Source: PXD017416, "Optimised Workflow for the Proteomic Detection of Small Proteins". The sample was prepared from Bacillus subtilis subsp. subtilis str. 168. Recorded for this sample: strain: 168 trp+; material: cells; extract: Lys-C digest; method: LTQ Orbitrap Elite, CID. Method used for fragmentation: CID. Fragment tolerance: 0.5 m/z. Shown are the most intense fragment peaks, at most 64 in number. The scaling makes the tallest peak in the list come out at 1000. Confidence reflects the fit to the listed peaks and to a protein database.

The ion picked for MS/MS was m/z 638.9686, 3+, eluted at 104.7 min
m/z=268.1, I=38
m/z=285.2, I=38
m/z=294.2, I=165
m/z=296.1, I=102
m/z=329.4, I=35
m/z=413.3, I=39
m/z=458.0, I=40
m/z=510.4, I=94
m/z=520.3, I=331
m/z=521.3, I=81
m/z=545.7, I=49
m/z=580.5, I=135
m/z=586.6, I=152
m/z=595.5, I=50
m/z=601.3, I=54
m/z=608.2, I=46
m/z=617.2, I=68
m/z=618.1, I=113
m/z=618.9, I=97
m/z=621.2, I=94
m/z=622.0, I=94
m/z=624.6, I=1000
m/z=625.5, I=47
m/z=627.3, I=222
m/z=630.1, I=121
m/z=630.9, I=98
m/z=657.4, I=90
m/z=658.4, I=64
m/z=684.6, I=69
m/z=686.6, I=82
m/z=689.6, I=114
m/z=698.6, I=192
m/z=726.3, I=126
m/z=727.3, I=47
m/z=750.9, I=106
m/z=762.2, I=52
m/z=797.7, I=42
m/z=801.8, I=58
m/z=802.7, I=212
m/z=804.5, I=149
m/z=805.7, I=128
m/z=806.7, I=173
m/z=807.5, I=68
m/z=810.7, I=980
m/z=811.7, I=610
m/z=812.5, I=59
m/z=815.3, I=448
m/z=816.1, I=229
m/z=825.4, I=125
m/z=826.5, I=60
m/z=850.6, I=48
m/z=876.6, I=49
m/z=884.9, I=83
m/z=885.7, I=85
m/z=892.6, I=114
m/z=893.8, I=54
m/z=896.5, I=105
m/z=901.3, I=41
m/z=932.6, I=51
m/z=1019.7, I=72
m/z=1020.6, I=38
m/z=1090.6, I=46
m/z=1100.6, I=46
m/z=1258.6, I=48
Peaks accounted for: y13(2+) (810.7); y4 (520.3); b11(2+) (698.6); y2 (294.2); y14(3+) or y10-18(2+) (586.6); y6 (804.5); b5 (726.3); b6 (825.4); b10(2+) (630.1); b7 (896.5); b2 (296.1); y8(2+) (510.4); y5 (657.4); b14(2+) (884.9); y4+i (521.3); y8 (1019.7); b6+i (826.5); y12(2+) (762.2); y7 (932.6); y10(2+) (595.5); b10 (1258.6); b5+i (727.3); y9 (1090.6); b6(2+) (413.3); y8+i (1020.6); a2 (268.1); y5(2+) (329.4)
Putative IDs:
1. [Carbamyl]-DHPWFVASQFHPEFK | favoured